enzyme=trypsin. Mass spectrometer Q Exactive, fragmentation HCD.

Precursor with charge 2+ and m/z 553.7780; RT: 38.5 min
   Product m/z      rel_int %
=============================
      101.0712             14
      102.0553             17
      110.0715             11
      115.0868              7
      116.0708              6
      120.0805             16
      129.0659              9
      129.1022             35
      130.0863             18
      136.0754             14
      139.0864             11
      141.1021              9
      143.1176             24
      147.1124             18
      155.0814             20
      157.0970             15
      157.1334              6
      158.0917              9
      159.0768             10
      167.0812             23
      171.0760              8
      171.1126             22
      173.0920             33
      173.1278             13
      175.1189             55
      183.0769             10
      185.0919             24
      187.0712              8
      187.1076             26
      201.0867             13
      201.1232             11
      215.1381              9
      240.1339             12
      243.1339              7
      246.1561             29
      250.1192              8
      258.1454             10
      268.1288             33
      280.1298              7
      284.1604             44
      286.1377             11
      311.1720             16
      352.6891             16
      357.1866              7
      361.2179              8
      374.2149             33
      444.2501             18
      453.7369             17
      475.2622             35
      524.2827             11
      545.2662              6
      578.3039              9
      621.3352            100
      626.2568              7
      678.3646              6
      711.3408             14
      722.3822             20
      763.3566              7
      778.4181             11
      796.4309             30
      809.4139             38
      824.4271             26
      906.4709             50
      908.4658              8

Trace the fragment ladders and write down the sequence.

The precursor appears at m/z 553.7780 with charge 2+; its neutral mass is 1105.541 Da.

From a start of water plus a proton (19.018), the y ions read from the C-terminal end:
y1 175.1189: +156.1011 = R
y(n) 361.2179: +186.0990 = a mass that would fit W, or S + V
y(n) 524.2827: +163.0648 = Y
y(n) 621.3352: +97.0525 = P
y(n) 722.3822: +101.0470 = T
y(n) 809.4139: +87.0317 = S
y(n) 906.4709: +97.0570 = P
End of the y ladder to MH+: 200.08 = a mass that would fit A + E

That gives [200.08 Da]PSTPY[186.0990 Da]R; these steps do not settle the rest.

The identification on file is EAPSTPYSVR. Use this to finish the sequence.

EA weighs 200.080, for the gap of 200.08.
SV weighs 186.100, for the gap of 186.0990.
The peptide's calculated mass is 1105.540 Da.

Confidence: 99%
Explained peaks: a1 (102.0553), immonium Y (136.0754), y1-NH3 (158.0917), a2 (173.0920), y1 (175.1189), b2-H2O (183.0769), b2 (201.0867), internal-PST-H2O (268.1288), b3-H2O (280.1298), internal-PST (286.1377), y5++ (311.1720), y6-H2O++ (352.6891), y3 (361.2179), y8++ (453.7369), y4 (524.2827), parent-NH3++ (545.2662), y5 (621.3352), y6 (722.3822), y7 (809.4139), y8 (906.4709)